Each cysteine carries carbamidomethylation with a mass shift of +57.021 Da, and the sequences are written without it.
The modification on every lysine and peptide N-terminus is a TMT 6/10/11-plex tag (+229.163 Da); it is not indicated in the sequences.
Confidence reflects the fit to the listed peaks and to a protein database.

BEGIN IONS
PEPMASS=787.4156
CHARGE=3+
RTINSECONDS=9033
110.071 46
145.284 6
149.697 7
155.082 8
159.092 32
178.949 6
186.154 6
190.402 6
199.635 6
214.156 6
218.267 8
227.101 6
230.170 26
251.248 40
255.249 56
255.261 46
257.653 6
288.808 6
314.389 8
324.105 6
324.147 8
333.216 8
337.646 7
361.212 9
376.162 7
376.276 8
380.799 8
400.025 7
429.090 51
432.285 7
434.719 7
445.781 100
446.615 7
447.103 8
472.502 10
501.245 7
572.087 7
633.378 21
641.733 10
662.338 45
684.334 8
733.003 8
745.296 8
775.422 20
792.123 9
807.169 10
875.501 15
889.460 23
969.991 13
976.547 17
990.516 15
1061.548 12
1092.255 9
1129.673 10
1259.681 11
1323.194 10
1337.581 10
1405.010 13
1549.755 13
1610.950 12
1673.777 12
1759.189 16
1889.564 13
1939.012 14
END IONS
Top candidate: MVSDINTAWHTLEGAEK [0.99]
Elemental formula: C98[13C]8H168N24[15N]2O32S
Intensity explained: 32%
Bond coverage: 10 of 16
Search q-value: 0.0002
From protein: Actinin alpha 4 (A0A3Q2DD20)
Position in protein: 366-382
Species: Cyprinodon variegatus
Neutral mass: 2359.225 Da
Explained peaks: 376.276 y1 | 633.378 y4 | 875.501 y6 | 976.547 y7 | 361.212 b1 | 662.338 b4 | 775.422 b5 | 889.460 b6 | 990.516 b7 | 1061.548 b8 | 684.334 b10-NH3^2 | 333.216 a1 | 432.285 a2 | 110.071 Imm-H | 159.092 Imm-W | 230.170 whole tag

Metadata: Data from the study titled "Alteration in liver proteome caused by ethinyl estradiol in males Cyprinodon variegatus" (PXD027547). Sample organism: Cyprinodon variegatus. Sample details: run type: fraction series; material: liver; sex: male; TMT mix: 5 ethinyl estradiol 100 ng/L pools and 5 solvent control (DMSO) pools; time: 7 days exposure. Proteins were digested with trypsin. Spectra from LTQ Orbitrap Elite.